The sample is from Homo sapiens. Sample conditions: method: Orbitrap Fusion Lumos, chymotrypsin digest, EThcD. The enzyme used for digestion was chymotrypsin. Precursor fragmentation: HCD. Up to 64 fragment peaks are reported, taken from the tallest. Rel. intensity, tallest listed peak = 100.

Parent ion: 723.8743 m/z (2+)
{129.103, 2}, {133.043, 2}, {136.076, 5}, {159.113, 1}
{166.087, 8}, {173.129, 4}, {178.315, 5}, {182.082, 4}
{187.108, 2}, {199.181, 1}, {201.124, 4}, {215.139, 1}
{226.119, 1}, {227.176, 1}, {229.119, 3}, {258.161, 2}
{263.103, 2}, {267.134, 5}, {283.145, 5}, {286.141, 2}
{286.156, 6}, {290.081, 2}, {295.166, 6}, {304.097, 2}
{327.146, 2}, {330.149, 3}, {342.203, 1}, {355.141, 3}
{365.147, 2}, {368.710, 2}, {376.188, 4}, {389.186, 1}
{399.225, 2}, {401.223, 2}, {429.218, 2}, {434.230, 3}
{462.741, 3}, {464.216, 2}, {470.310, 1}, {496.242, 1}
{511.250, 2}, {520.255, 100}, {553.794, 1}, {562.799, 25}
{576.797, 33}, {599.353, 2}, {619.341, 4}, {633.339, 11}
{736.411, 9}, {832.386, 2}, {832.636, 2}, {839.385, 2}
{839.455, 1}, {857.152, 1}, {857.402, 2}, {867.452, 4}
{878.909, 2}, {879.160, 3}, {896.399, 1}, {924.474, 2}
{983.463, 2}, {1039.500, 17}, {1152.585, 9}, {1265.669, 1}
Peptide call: SIIREHMGDILY
Confidence: near certain
Next best: none close
Formula: C64H103N17O19S | Theoretical neutral mass: 1445.7337 Da | Error: +0.2 ppm | Intensity explained: 68% | Cleavages seen: 9 of 11 | From protein: V-type proton ATPase catalytic subunit A (ATP6V1A, P38606) | Location: 568-579 | Protein's organism: Homo sapiens
Assignments:
182.08 → y1
295.17 → y2
201.12 → b2
470.31 → b4
599.35 → b5
736.41 → b6
368.71 → b6^2+
867.45 → b7
434.23 → b7^2+
924.47 → b8
462.74 → b8^2+
1039.50 → b9
520.26 → b9^2+
1152.59 → b10
576.80 → b10^2+
1265.67 → b11
633.34 → b11^2+
511.25 → b9-18^2+
173.13 → a2
839.46 → a7
199.18 → II-28 internal
227.18 → II internal
229.12 → DI internal
286.14 → GDI internal
304.10 → MGD internal
342.20 → DIL internal
399.23 → GDIL internal
136.08 → immonium Y